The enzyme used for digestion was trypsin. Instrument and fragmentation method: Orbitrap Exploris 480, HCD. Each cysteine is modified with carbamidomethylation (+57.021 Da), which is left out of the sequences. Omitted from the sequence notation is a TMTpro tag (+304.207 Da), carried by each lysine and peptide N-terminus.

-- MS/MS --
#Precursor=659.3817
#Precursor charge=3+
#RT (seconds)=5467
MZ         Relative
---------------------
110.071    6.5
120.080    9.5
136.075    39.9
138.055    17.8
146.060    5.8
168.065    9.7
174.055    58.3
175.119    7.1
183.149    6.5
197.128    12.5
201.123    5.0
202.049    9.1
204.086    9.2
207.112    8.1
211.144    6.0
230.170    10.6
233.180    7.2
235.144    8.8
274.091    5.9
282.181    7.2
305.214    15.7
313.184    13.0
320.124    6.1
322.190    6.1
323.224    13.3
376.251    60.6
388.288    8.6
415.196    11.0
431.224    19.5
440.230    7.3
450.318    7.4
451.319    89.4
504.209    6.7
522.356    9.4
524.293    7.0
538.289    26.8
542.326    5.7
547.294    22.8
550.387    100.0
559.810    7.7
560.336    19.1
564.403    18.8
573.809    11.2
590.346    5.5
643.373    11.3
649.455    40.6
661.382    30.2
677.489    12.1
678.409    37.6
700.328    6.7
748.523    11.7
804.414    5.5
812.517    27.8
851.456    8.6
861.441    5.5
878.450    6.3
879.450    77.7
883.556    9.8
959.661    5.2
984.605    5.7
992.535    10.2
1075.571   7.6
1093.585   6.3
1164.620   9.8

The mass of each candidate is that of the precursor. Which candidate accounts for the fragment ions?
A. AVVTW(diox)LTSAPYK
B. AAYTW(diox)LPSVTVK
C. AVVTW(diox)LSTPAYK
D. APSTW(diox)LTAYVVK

(D)
The matched b and y ions number 3 for A, 3 for B, 3 for C and 13 for D.

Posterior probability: 90%
Ions assigned: {"550.387": "y2", "451.319": "y1", "879.450": "b5", "376.251": "b1", "649.455": "y3", "136.075": "Imm-Y", "661.382": "b4", "812.517": "y4", "560.336": "b3", "305.214": "intact tag", "643.373": "b4-H2O", "992.535": "b6", "883.556": "y5", "1164.620": "b8", "851.456": "a5", "1075.571": "b7-H2O", "504.209": "int PSTW(diox)", "1093.585": "b7", "320.124": "int TW(diox)", "984.605": "y6", "542.326": "b3-H2O", "861.441": "b5-H2O"}